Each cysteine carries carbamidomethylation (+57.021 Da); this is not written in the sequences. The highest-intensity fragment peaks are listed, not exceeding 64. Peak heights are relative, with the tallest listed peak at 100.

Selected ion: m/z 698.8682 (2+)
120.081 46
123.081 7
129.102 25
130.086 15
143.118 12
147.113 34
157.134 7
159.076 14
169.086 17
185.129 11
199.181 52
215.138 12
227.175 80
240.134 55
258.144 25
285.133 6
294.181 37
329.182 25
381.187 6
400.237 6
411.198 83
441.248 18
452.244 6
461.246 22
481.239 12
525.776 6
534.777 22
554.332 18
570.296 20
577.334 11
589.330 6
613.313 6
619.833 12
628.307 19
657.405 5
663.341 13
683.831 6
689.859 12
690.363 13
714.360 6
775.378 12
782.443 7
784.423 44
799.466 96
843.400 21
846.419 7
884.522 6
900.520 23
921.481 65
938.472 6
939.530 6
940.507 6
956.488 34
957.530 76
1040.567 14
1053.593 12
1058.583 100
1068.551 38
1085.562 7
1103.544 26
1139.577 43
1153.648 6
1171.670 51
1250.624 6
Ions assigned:
- immonium F, 120.081
- y1-18, 129.102
- y1-17, 130.086
- y1, 147.113
- b2, 159.076
- b3-18, 240.134
- b3, 258.144
- internal-FH, 285.133
- y2, 294.181
- b4, 329.182
- y3, 441.248
- y7-18^2, 452.244
- y7^2, 461.246
- internal-HTQ[Deamidated]L, 481.239
- y8-18^2, 525.776
- y8^2, 534.777
- y4, 554.332
- y9^2, 570.296
- b6, 613.313
- y10^2, 619.833
- y11^2, 663.341
- p-18^2, 689.859
- p-17^2, 690.363
- b7, 714.360
- y6, 784.423
- b8, 843.400
- y7, 921.481
- b9-18, 938.472
- b9, 956.488
- y8, 1068.551
- b10, 1103.544
- y9, 1139.577
- b11, 1250.624
Possible peptides:
1. ASVAFHTQ[Deamidated]LFFK 99%
Modified residues: deamidation on Q8 | Formula: C68H97N15O17 | Calculated mass: 1395.7187 Da | Mass error: +2.3 ppm | Backbone bonds with an ion: 11 of 11 | Taxon: Homo sapiens | Measured neutral mass: 1395.722 Da | Order not fixed by the main ion series: none

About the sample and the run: organism=Homo sapiens. Recorded for this sample: run type: fraction series; strain: HEK293; material: cells; fraction: 21. Peptides were generated by digestion with trypsin. Method used for fragmentation: HCD.